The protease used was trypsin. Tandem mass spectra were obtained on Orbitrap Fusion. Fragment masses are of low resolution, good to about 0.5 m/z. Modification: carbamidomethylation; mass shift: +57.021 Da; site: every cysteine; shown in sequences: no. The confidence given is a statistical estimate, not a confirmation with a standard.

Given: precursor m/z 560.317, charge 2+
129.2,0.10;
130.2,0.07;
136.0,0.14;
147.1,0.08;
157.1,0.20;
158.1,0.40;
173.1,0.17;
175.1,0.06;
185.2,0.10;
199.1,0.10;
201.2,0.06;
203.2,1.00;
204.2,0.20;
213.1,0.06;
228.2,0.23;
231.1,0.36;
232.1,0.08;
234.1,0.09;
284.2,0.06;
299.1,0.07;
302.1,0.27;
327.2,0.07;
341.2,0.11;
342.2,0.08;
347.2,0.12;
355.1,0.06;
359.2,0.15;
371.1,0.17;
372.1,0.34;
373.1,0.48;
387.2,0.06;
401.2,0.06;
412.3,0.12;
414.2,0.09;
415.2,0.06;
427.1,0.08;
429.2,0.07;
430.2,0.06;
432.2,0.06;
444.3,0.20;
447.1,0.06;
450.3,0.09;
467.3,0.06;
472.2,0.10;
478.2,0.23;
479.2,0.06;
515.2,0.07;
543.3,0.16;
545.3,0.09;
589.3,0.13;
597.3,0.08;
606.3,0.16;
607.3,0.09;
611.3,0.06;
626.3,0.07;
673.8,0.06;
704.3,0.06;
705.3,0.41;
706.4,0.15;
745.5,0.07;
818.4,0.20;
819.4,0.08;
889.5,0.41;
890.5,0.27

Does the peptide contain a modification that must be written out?
No, nothing to report.

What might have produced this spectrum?
MVAIVQMLSK
Est. probability: 99%

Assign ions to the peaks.
- a2, 203.2
- y6, 705.3
- y8, 889.5
- b2, 231.1
- b3, 302.1
- y8 M+1, 890.5
- y4, 478.2
- y7, 818.4
- y5, 606.3
- y6 M+1, 706.4
- y3, 347.2
- y2, 234.1
- y7 M+1, 819.4
- y1, 147.1
- b4, 415.2
- b2-H2O, 213.1
- y4 M+1, 479.2
- a4, 387.2

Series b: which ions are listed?
b2, b3 and b4.

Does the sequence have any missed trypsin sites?
None were missed.